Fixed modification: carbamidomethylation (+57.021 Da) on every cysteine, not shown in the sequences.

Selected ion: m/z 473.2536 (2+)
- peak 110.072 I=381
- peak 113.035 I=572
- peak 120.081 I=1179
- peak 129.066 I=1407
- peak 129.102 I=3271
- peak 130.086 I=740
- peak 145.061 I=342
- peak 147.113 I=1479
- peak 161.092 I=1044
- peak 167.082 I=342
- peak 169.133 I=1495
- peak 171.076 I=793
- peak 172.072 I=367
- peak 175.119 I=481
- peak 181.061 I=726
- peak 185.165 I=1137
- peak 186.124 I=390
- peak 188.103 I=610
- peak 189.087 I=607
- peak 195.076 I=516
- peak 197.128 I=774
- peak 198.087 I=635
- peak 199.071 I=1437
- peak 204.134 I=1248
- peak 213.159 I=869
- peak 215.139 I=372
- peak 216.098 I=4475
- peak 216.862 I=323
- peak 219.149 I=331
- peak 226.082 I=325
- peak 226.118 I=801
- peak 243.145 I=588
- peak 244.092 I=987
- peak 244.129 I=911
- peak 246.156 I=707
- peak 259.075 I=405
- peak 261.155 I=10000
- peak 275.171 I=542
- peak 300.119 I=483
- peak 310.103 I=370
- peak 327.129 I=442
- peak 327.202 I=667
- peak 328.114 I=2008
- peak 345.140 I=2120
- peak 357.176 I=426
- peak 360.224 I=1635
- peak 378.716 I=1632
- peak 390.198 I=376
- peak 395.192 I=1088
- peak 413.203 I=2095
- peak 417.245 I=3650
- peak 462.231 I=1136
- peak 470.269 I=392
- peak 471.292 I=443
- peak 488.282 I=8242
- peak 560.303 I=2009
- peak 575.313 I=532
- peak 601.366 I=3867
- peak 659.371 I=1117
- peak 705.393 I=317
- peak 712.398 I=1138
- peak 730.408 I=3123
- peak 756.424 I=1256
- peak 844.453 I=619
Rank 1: TNELAGVGGK (high, 99%)
Chemical formula: C39H68N12O15
Monoisotopic mass: 944.4927 Da
Intensity explained: 66%
Backbone bonds with an ion: 9 of 9
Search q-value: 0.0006
Order taken from the database: none
Labelled peaks:
m/z 147.113: y(1)
m/z 204.134: y(2)
m/z 261.155: y(3)
m/z 360.224: y(4)
m/z 417.245: y(5)
m/z 488.282: y(6)
m/z 601.366: y(7)
m/z 730.408: y(8)
m/z 844.453: y(9)
m/z 216.098: b(2)
m/z 345.140: b(3)
m/z 129.102: y(1)-H2O
m/z 130.086: y(1)-NH3
m/z 186.124: y(2)-H2O
m/z 243.145: y(3)-H2O
m/z 244.129: y(3)-NH3
m/z 712.398: y(8)-H2O
m/z 198.087: b(2)-H2O
m/z 199.071: b(2)-NH3
m/z 327.129: b(3)-H2O
m/z 328.114: b(3)-NH3
m/z 188.103: a(2)
m/z 129.066: internal AG
m/z 226.082: internal NE-H2O
m/z 244.092: internal NE
m/z 357.176: internal NEL

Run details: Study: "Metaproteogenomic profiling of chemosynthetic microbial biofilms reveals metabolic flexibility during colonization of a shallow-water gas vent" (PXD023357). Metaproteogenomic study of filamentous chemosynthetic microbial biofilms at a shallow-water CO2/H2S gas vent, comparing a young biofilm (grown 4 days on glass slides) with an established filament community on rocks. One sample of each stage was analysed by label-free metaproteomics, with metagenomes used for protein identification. Digested with trypsin.